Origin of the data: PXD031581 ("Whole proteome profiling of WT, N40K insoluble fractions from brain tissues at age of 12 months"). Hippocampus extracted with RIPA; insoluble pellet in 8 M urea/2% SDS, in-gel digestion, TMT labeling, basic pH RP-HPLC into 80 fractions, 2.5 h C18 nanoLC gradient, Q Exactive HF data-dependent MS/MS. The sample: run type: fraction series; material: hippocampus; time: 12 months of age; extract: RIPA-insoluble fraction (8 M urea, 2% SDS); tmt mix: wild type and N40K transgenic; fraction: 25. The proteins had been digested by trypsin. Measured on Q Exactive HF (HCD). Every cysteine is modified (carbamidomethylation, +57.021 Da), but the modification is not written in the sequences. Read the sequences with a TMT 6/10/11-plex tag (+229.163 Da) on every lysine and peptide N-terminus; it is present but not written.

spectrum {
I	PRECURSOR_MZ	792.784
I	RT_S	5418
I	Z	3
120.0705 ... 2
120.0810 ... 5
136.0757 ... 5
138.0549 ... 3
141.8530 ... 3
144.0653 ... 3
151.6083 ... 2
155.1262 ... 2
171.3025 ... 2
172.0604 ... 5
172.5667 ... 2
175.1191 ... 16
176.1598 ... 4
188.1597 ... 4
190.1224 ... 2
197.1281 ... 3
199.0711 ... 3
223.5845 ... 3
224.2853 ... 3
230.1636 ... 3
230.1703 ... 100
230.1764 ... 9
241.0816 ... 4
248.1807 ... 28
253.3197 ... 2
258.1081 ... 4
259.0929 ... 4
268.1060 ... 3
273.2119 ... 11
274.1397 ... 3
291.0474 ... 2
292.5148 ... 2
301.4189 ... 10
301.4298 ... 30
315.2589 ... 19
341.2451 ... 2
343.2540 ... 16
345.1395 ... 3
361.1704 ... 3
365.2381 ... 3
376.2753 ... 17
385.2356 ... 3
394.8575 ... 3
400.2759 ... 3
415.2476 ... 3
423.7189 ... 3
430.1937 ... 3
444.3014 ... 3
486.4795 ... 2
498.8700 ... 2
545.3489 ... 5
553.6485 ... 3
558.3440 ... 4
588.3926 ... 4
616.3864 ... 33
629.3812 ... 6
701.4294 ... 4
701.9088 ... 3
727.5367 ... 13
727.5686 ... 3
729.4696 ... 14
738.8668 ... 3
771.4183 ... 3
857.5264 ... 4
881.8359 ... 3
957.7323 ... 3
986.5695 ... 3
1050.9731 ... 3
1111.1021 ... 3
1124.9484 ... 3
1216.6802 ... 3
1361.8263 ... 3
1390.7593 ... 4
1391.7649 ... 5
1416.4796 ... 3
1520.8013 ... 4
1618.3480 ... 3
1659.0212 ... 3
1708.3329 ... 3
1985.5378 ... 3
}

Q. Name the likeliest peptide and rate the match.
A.
1. LTTALQESAASVEQWKR (prob. 99%)

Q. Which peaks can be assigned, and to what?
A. 175.12 -> y1; 230.17 -> whole tag; 274.14 -> TTA internal; 315.26 -> a1; 343.25 -> b1; 345.14 -> QES internal; 415.25 -> y4-17(2+); 444.30 -> b2; 545.35 -> b3; 588.39 -> a4; 616.39 -> b4; 701.43 -> y3-17; 729.47 -> b5; 857.53 -> b6; 986.57 -> b7; 1390.76 -> y10; 1391.76 -> y10 M+1

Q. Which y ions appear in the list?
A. y1 and y10.

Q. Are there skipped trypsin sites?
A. 1, on the C-terminal side of K16.

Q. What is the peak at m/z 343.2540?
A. You are looking at b1 at m/z 343.2540, which corresponds to the first residue (L), charge 1+.

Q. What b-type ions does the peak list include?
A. b1, b2, b3, b4, b5, b6 and b7.